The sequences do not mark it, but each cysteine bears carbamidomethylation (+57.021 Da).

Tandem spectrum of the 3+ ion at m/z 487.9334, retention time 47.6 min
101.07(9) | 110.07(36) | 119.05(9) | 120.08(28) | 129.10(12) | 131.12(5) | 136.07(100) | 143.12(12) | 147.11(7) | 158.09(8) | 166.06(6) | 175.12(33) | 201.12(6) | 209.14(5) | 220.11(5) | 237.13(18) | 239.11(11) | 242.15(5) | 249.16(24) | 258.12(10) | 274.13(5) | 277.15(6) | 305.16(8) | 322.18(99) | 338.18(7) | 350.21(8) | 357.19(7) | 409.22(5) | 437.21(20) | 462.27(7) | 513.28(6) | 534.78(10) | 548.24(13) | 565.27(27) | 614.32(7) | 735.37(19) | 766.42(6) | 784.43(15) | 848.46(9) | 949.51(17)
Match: YLVHTLGIQDFR
Conf.: 99%
Lower-ranked matches: none
Modified residues: none; Calculated mass: 1460.7776 Da; Bonds covered: 9 of 11
Fragment matches: 101.07 [imm. Q] | 110.07 [imm. H] | 120.08 [imm. F] | 136.07 [imm. Y] | 158.09 [y1-NH3] | 175.12 [y1] | 209.14 [int. VH-CO] | 237.13 [int. VH] | 239.11 [int. HT] | 242.15 [int. IQ] | 249.16 [a2] | 274.13 [y4-H2O^2] | 277.15 [b2] | 305.16 [y2-NH3] | 322.18 [y2] | 338.18 [int. VHT] | 350.21 [int. LVH] | 409.22 [int. HTLG] | 437.21 [y3] | 513.28 [b4] | 534.78 [y9-H2O^2] | 548.24 [y4-NH3] | 565.27 [y4] | 614.32 [b5] | 735.37 [y6] | 766.42 [b7-H2O] | 784.43 [b7] | 848.46 [y7] | 949.51 [y8]

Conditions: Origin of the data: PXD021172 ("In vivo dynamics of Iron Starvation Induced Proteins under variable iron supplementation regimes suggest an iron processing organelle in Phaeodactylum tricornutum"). Organism: Phaeodactylum tricornutum. enzyme=trypsin. Tandem mass spectra were obtained on Q Exactive Plus.